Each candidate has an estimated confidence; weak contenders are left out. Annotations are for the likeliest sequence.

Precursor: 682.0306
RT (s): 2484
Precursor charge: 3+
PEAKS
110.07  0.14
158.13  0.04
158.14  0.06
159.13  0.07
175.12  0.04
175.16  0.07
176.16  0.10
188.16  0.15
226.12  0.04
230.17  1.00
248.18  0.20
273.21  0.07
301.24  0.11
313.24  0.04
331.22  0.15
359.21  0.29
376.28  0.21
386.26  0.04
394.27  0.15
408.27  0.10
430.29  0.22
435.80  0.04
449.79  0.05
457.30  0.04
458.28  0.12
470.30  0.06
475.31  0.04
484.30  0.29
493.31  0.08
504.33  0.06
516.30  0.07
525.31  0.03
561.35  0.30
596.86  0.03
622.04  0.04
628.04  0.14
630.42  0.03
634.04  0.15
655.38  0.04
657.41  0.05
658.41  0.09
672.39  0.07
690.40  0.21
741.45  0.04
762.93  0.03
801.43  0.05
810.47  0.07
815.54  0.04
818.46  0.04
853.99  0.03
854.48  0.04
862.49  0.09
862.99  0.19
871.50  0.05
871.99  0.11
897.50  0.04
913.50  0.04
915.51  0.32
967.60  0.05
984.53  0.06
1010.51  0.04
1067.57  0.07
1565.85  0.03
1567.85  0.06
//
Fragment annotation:
* 376.28 = y1 +K[+229.1629]
* 504.33 = y2 +Q
* 561.35 = y3 +G
* 690.40 = y4 +E
* 818.46 = y5 +Q
* 915.51 = y6 +P
* 359.21 = b1 +[+229.1629]-E
* 458.28 = b2 +V
* 815.54 = b3 +K[+229.1629]
* 408.27 = b3^2
* 672.39 = y4-H2O
* 801.43 = y5-NH3
* 897.50 = y6-H2O
* 984.53 = y7-H3PO4
* 516.30 = b5-H3PO4^2
* 331.22 = a1
* 430.29 = a2
* 230.17 = cleaved tag
Peptide candidates: {"[+229.1629]-EVK[+229.1629]M[+15.9949]S[+79.9663]PQEGQK[+229.1629]": "99%"}
Formula: C76[13C]12H150N18[15N]3O29PS | Monoisotopic mass: 2043.0680 Da | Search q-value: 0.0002 | Precursor neutral mass: 2043.070 Da

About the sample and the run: The biological material was derived from Homo sapiens. Conditions of this sample: strain: KKU-100; material: biliary tract cancer cells; extract: IMAC phosphopeptide enrichment. The digesting enzyme was trypsin. Instrument for these spectra: Q Exactive.